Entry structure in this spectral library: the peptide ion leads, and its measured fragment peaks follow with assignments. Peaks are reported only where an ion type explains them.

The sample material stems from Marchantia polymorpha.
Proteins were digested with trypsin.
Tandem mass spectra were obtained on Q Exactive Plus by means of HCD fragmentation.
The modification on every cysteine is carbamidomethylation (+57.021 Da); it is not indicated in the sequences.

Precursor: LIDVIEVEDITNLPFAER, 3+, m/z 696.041
102.055	5	imm(E)
120.081	6	imm(F)
175.118	12	y1
185.164	3	internal-VI-CO
187.106	4	internal-DV-CO
199.180	31	a2
200.139	3	internal-NL-CO
201.123	5	internal-ID-CO
213.159	3	internal-VI
215.101	5	internal-DV
216.097	9	internal-TN
217.081	3	internal-ED-CO
227.175	13	b2
228.134	3	internal-NL
229.117	5	internal-ID
243.133	7	internal-IE
245.077	5	internal-ED
310.162	22	y5++
328.186	8	internal-IDV
329.181	3	internal-ITN
342.201	24	b3
344.143	4	internal-VED
358.162	4	internal-EVE
375.198	6	y3
413.275	8	a4
441.269	16	b4
457.228	9	internal-DVIE
473.185	4	internal-EVED
522.265	9	y4
554.354	6	b5
602.292	4	y5-NH3
619.317	100	y5
683.396	10	b6
732.403	15	y6
782.469	6	b7
829.411	3	y7-NH3
846.444	24	y7
911.501	3	b8
930.466	7	y16++
947.491	27	y8
1026.531	9	b9
1175.605	5	y10
1304.641	5	y11
P(correct): 99%

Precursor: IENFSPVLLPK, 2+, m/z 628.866
102.055	10	imm(E)
120.081	51	imm(F)
129.102	12	y1-H2O
147.112	13	y1
169.133	6	internal-PV-CO
197.128	13	internal-PV
215.138	100	a2
226.082	7	internal-EN-H2O
226.154	9	y2-H2O
234.123	26	internal-NF-CO
243.133	84	b2
244.092	11	internal-EN
244.165	69	y2
262.118	19	internal-NF
310.211	22	internal-PVL
349.150	8	internal-NFS
357.176	32	b3
357.247	26	y3
397.243	17	internal-SPVL
423.296	18	internal-PVLL
470.333	9	y4
666.453	63	y6
753.486	56	y7
900.556	24	y8
1014.594	64	y9
1126.605	7	y10-NH3
1143.639	16	y10
P(correct): 99%

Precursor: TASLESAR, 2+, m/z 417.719
102.055	6	imm(E)
145.097	100	a2
155.081	5	b2-H2O
158.092	6	y1-NH3
173.092	52	b2
173.128	21	internal-SL-CO
175.119	37	y1
183.112	9	internal-SL-H2O
201.123	15	internal-SL
242.113	9	b3-H2O
260.123	9	b3
333.187	20	y3
408.717	7	parent-H2O++
444.220	4	y4-H2O
462.230	40	y4
575.315	19	y5
662.346	100	y6
733.382	11	y7
P(correct): 99%

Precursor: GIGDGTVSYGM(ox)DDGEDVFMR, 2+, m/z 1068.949
143.117	28	a2
158.092	14	y1-NH3
171.112	18	b2
175.118	36	y1
228.133	15	b3
306.158	18	y2
331.125	12	internal-GDGT
343.160	17	b4
453.226	51	y3
473.233	11	a6
483.218	35	b6-H2O
501.228	14	b6
552.297	40	y4
572.302	17	a7
582.287	49	b7-H2O
600.297	12	b7
667.321	21	y5
669.316	15	b8-H2O
725.780	8	y12++
832.383	9	b9-H2O
853.384	43	y7
968.412	28	y8
983.898	10	y18++
1083.437	26	y9
1223.496	49	y11-CH4SO
1287.492	84	y11
1386.561	23	y12-CH4SO
1450.557	43	y12
1473.590	61	y13-CH4SO
1519.569	8	y13-H2O
1537.587	100	y13
1572.663	16	y14-CH4SO
1636.660	22	y14
P(correct): 99%